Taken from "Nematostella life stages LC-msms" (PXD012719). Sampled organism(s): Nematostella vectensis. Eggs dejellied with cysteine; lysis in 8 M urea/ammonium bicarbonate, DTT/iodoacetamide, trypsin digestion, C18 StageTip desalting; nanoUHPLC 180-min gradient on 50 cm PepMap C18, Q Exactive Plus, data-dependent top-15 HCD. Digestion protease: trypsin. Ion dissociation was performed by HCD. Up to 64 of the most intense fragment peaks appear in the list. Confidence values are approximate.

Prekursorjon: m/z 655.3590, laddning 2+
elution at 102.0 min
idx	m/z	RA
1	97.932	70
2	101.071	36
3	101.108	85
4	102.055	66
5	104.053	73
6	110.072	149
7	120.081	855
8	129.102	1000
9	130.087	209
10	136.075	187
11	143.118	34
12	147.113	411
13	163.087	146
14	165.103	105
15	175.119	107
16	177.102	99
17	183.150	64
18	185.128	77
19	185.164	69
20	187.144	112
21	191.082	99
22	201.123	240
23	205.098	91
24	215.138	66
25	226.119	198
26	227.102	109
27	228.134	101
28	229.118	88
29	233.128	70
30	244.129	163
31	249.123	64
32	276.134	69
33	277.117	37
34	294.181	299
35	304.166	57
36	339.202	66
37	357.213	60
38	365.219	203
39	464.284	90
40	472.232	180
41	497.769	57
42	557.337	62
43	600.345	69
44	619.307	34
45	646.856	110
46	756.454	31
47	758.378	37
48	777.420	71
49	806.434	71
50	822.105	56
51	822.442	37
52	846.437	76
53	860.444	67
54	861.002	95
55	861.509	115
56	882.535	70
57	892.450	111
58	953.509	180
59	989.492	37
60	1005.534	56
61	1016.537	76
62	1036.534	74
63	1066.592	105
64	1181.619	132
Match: KDIFDNLVAFK
Confidence: 99%
Modified residues: none; Elemental formula: C62H96N14O17; Calculated monoisotopic mass: 1308.7078 Da; Precursor mass error: -3.3 ppm; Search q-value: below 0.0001; Source protein: Peptidase M3A/M3B catalytic domain-containing protein (NEMVEDRAFT_v1g178888, A7RJZ8); Location: 103-113; Protein's organism: Nematostella vectensis; Precursor neutral mass: 1308.703 Da; Stretches of unproven order: N6-L7
Peak annotations:
101.108  a1
120.081  imm(F)
129.102  y1-18
130.087  y1-17
147.113  y1
201.123  int DI-28
226.119  b2-18
227.102  b2-17
228.134  int NL
229.118  int DI
244.129  b2
294.181  y2
339.202  b3-18
357.213  b3
365.219  y3
464.284  y4
619.307  b5
806.434  y7
846.437  b7
953.509  y8
1016.537  b9
1066.592  y9
1181.619  y10